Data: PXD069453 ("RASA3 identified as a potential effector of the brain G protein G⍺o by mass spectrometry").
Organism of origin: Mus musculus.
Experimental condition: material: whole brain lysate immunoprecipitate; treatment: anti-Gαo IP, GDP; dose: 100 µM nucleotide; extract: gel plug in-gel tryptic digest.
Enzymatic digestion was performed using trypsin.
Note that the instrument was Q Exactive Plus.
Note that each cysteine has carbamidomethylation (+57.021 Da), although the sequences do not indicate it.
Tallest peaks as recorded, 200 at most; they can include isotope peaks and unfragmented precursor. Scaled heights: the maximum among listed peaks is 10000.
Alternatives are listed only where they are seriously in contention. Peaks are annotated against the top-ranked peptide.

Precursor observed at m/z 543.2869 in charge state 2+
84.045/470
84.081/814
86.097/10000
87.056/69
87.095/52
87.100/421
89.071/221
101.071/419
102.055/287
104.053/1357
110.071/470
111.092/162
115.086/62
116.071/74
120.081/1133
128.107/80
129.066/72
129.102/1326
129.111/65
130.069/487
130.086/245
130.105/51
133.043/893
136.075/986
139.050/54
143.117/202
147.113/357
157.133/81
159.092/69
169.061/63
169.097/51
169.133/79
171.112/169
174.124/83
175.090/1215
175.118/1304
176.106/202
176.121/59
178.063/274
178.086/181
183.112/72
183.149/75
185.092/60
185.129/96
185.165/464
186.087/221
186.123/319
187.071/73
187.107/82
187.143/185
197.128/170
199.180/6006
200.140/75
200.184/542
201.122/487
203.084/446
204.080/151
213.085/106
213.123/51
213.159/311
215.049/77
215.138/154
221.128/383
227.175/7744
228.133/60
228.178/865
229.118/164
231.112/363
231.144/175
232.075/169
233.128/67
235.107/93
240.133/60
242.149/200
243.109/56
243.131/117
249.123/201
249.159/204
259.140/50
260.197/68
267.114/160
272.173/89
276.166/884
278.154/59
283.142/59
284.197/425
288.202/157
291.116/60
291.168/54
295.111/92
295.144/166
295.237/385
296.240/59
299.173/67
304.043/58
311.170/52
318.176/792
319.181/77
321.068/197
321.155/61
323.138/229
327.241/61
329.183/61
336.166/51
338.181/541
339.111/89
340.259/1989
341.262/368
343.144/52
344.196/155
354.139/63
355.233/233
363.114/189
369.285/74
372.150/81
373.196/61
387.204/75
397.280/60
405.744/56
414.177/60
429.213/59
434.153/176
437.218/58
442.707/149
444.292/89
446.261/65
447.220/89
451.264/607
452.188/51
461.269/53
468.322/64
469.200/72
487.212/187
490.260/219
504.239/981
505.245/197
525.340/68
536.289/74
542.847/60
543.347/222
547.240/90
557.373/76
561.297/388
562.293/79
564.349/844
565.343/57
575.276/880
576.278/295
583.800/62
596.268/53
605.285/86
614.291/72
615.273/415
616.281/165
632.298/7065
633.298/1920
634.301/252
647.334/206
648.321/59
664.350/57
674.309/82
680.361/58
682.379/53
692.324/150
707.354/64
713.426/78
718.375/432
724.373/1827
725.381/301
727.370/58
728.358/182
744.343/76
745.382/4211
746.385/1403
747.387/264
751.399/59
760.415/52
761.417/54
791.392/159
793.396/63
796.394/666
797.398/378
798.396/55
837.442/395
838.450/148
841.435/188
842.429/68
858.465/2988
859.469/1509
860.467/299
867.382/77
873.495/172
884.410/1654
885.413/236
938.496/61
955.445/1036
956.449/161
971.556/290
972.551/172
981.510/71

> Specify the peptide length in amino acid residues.
The peptide is 9 residues long.

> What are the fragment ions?
175.118,y1
276.166,y2
490.260,y4
561.297,y5
837.442,y7
938.496,y8
249.123,b2
259.140,y2-NH3
231.112,b2-H2O
344.196,b3-H2O
221.128,a2
86.097,imm. L/I
120.081,imm. F
136.075,imm. Y
87.100,imm. L/I M+1
176.121,y1 M+1
838.450,y7 M+1

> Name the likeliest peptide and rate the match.
FTLYAVDTR [confident, 98%]